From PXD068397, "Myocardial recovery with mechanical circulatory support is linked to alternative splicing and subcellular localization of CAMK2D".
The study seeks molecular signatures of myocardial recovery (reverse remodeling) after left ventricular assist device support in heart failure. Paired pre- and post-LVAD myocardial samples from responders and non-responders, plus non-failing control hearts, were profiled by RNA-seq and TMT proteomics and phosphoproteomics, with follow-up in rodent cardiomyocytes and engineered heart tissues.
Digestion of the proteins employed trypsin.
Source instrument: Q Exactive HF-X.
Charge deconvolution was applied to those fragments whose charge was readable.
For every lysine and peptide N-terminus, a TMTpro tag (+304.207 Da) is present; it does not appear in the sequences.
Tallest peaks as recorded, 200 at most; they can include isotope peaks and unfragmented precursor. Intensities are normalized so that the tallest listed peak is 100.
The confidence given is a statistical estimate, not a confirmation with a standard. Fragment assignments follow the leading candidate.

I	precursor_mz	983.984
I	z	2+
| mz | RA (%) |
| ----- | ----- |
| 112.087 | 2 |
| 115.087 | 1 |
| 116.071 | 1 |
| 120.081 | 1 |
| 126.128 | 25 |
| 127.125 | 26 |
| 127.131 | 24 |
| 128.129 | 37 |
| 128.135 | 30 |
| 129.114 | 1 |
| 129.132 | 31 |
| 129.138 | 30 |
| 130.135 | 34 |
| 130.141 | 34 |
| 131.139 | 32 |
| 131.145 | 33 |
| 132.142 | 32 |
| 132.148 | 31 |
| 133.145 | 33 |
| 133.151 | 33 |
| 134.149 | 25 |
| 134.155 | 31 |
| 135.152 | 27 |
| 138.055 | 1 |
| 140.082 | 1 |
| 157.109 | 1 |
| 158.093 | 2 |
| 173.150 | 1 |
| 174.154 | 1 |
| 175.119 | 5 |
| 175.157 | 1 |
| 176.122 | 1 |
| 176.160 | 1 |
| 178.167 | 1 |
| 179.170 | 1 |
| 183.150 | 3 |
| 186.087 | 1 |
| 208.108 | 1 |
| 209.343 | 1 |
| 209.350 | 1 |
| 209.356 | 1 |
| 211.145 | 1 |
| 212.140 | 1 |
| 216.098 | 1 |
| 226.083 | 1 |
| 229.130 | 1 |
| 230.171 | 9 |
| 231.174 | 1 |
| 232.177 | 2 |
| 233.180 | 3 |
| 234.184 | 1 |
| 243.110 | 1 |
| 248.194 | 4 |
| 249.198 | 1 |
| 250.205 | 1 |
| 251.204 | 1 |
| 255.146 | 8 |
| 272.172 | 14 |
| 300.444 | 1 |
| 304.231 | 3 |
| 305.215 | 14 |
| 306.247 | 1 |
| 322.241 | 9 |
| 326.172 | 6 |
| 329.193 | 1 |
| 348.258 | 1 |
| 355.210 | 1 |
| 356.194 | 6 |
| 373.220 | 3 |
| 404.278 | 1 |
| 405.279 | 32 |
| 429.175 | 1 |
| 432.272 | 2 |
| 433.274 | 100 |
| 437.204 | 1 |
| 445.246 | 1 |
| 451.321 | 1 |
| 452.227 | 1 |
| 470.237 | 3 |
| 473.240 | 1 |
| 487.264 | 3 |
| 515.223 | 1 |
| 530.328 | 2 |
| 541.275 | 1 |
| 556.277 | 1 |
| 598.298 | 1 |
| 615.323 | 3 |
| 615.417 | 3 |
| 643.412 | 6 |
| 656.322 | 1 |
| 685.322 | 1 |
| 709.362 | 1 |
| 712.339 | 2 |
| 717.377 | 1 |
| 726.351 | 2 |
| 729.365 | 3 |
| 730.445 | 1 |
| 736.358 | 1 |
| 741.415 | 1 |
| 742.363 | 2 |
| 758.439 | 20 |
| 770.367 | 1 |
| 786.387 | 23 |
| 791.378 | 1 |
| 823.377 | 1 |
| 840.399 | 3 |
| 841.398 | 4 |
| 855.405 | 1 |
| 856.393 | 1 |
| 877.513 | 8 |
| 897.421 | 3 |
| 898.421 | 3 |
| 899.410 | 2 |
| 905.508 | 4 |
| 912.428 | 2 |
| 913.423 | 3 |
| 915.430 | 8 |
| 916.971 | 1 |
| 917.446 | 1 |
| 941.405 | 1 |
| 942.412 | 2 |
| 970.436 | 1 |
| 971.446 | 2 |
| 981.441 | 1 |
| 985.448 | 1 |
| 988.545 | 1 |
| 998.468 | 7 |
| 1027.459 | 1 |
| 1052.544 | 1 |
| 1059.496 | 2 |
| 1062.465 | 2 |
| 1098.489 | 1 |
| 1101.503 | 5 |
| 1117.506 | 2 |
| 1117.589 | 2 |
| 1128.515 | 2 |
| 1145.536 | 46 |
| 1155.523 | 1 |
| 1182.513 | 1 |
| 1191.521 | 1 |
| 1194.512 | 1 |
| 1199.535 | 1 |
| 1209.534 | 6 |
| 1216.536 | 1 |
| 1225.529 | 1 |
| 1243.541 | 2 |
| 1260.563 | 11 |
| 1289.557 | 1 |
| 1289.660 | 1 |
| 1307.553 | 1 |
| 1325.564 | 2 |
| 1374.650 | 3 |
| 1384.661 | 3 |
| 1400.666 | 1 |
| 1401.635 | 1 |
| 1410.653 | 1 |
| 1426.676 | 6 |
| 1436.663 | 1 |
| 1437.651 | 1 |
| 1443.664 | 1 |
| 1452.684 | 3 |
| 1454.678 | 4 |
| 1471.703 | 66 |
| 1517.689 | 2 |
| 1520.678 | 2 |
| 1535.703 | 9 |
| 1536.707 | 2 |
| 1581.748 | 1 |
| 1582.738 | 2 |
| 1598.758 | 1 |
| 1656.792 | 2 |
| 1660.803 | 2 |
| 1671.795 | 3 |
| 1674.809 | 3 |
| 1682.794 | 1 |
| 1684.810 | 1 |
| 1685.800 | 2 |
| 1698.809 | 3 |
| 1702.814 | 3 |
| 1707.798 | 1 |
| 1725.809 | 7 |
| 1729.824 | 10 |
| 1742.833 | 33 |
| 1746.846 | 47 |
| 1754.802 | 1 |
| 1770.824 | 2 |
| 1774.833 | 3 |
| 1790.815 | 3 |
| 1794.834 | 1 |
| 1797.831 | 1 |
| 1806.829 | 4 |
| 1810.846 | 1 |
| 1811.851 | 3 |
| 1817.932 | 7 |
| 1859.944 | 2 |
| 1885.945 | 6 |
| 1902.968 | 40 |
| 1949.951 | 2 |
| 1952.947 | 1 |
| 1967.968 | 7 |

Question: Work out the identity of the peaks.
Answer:
mz,ion
112.09,Imm-R-NH3
120.08,Imm-F
126.13,reporter
127.13,reporter
127.13,reporter
128.13,reporter
128.14,reporter
129.11,Imm-R
129.13,reporter
129.14,reporter
130.14,reporter
130.14,reporter
131.14,reporter
131.15,reporter
132.14,reporter
132.15,reporter
133.15,reporter
133.15,reporter
134.15,reporter
134.16,reporter
135.15,reporter
157.11,y1-H2O
158.09,y1-NH3
175.12,y1
176.12,y1 isotope
255.15,y2-NH3
272.17,y2
305.22,tag ion
326.17,int. PLD
355.21,y3-H2O
356.19,y3-NH3
373.22,y3
405.28,a1
429.18,int. EGNQ
433.27,b1
470.24,y4-NH3
473.24,int. PLDF
487.26,y4
530.33,b2
598.30,y5-NH3
615.32,y5
615.42,a3
643.41,b3
712.34,y6-NH3
729.37,y6
730.45,a4
741.42,b4-NH3
758.44,b4
786.39,y7
877.51,a5
897.42,y8-H2O
898.42,y8-H2O isotope
905.51,b5
915.43,y8
988.55,b6-CH4SO
998.47,y9-CH4SO
1052.54,b6
1062.47,y9
1117.59,b7-CH4SO
1145.54,y10-CH4SO
1191.52,y10-H2O
1209.53,y10
1260.56,y11-CH4SO
1437.65,y12
1774.83,b13-H2O

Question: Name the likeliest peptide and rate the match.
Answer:
1. QPLDFM[Oxidation]EGNQNTPR, probability 99%

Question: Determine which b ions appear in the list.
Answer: b1, b2, b3, b4, b5 and b6.

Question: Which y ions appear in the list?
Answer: y1, y2, y3, y4, y5, y6, y7, y8, y9, y10 and y12.

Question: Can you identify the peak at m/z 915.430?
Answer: For m/z 915.430, the assignment is y8: the last 8 residues (EGNQNTPR), charge 1+.

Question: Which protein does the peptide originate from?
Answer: Inactive phospholipase C-like protein 1 (PLCL1, Q15111), residues 227 to 240.